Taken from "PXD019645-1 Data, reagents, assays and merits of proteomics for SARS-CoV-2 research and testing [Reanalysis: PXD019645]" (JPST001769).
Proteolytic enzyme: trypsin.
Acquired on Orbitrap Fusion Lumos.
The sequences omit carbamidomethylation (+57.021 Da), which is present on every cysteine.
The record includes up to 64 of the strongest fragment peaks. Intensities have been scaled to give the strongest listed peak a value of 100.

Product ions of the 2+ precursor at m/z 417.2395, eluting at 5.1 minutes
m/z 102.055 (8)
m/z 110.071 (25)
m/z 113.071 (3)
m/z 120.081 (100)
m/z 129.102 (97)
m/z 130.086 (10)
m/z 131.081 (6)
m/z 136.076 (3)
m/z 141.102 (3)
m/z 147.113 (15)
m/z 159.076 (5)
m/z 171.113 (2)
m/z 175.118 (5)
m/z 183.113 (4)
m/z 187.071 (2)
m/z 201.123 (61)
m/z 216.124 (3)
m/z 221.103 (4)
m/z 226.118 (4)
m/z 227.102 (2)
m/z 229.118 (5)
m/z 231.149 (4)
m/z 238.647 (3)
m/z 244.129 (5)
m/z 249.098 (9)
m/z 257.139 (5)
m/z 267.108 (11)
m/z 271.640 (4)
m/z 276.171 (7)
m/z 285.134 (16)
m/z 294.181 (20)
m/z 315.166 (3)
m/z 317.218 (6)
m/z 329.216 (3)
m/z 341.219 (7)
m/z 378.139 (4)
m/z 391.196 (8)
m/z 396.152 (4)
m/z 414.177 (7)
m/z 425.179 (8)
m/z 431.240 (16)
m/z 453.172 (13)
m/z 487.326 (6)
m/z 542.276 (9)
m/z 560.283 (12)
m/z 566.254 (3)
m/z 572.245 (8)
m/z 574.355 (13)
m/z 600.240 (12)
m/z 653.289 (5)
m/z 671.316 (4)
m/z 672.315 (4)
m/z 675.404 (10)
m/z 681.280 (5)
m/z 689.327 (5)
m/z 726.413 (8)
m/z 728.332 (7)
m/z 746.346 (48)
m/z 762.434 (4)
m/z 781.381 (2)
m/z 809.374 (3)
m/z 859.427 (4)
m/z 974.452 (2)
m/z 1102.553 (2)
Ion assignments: 129.10 = y1-H2O+, 147.11 = y1+, 574.36 = y6+, 675.40 = y7+, 130.09 = y1-NH3+, 487.33 = y5+, 131.08 = a2+, 317.22 = y3+, 159.08 = b2+, 762.43 = y8+
Proposed sequence: ASTSGLGIK
Conf.: 90%
Modified residues: none; Elemental formula: C35H64N10O13; Monoisotopic mass: 832.4654 Da; Precursor mass error: -1.2 ppm; Matched intensity: 24%; Cleavages seen: 6 of 8; Observed mass: 832.464 Da; Order not shown by the fragments: G5-L6, G7-I8